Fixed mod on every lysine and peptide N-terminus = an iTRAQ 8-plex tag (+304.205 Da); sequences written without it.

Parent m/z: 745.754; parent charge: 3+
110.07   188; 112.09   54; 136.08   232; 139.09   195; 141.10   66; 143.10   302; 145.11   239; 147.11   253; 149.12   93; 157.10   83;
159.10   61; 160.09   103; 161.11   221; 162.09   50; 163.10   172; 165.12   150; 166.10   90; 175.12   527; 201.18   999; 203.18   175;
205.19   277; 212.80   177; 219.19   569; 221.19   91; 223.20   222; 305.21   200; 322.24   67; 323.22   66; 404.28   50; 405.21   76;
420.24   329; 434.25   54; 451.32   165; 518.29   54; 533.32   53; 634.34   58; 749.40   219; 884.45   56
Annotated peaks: 175.12 is y1, 405.21 is y3, 518.29 is y4, 420.24 is b1, 533.32 is b2, 749.40 is b4, 112.09 is R-NH3 immonium, 136.08 is Y immonium, 305.21 is whole tag
Potential peptides:
1. DLTDYLM[Oxidation]KILTER (confidence 99%)
Formula: C85[13C]14H167N23[15N]2O30S
Matched intensity: 25%
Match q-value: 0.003
Order not fixed by the main ion series: T3-D4, Y5-I9, T11-E12

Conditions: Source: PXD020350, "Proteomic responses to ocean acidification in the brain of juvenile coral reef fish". organism=Acanthochromis polyacanthus. Sample conditions: material: whole brain; time: juvenile, 5 weeks old; extract: protein, tryptic peptides, SCX fractionated; mixed channels: control and elevated CO2 (short-term, long-term, inter-generational) for sensitive and tolerant parental phenotypes. For digestion, trypsin was used. Instrument | Q Exactive HF.